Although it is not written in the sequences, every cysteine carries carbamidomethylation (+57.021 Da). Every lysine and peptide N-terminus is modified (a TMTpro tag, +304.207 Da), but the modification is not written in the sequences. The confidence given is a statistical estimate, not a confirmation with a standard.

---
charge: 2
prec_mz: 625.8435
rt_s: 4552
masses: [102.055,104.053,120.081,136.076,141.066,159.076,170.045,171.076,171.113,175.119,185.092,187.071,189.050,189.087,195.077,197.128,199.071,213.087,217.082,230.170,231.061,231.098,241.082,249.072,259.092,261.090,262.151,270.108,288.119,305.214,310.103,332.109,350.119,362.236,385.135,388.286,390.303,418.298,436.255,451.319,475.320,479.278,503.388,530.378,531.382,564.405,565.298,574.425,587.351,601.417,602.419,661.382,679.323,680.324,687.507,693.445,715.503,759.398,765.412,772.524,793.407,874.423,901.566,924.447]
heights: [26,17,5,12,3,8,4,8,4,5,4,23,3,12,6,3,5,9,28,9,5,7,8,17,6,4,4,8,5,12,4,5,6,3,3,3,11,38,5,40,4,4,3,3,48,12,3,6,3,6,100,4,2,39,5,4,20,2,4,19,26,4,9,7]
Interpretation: LLAIGETDD
Conf.: 99%
Theoretical neutral mass: 1249.6726 Da | Share of listed intensity explained: 47% | Bonds covered: 7 of 8 | Organism: Arabidopsis thaliana | Measured neutral mass: 1249.672 Da | Termini: one end was not made by the enzyme | Order not fixed by the main ion series: none
Ion assignments: 102.055 = immonium E; 231.061 = y2-H2O+; 249.072 = y2+; 270.108 = internal GET-H2O; 288.119 = internal GET; 305.214 = whole tag; 332.109 = y3-H2O+; 350.119 = y3+; 390.303 = a1+; 418.298 = b1+; 503.388 = a2+; 531.382 = b2+; 574.425 = a3+; 602.419 = b3+; 687.507 = a4+; 715.503 = b4+; 772.524 = b5+; 901.566 = b6+

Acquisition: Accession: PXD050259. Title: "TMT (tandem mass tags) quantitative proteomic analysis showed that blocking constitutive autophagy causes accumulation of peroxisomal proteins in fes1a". In terms of species, the sample is from Arabidopsis thaliana. Sample conditions: material: seedlings; medium: MS solid medium. Protease: trypsin. Data were collected with HCD fragmentation on Q Exactive HF.